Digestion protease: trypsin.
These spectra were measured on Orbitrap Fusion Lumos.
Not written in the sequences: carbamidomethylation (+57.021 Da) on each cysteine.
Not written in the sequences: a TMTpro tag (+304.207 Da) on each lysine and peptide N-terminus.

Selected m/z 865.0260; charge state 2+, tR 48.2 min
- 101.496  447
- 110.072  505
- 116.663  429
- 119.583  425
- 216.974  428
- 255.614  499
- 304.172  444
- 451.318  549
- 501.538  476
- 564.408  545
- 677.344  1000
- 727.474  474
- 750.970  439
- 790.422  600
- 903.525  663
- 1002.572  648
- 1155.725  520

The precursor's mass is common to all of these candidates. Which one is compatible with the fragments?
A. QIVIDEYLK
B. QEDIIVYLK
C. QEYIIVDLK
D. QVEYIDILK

Option B: QEDIIVYLK.

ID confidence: confident
Matched peaks: 451.318 y1 | 564.408 y2 | 677.344 b3 | 727.474 y3 | 790.422 b4 | 903.525 b5 | 1002.572 b6